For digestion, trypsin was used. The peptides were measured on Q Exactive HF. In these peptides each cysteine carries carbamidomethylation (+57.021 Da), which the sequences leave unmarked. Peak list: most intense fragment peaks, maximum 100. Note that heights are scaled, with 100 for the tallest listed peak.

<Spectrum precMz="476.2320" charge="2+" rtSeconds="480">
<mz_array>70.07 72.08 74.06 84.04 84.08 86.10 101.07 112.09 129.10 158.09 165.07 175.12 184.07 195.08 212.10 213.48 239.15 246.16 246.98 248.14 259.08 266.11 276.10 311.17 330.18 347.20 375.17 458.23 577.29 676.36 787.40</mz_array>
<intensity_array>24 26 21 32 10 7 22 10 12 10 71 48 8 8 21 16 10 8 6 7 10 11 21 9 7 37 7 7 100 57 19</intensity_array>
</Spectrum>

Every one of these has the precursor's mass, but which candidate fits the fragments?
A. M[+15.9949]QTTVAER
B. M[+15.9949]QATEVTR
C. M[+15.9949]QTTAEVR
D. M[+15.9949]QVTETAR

D, sequence M[+15.9949]QVTETAR.

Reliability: 99%
What each peak is: y1 +R at 175.12, y2 +A at 246.16, y3 +T at 347.20, y5 +TE at 577.29, y6 +V at 676.36, b2 +M[+15.9949]Q at 276.10, b3 +V at 375.17, y1-NH3 at 158.09, y3-NH3 at 330.18, y4-H2O at 458.23, y7-NH3 at 787.40, b2-CH4SO at 212.10, b2-NH3 at 259.08, b3-CH4SO at 311.17, imm. V at 72.08, imm. T at 74.06, imm. E-H2O at 84.04, imm. Q at 101.07, imm. R-NH3 at 112.09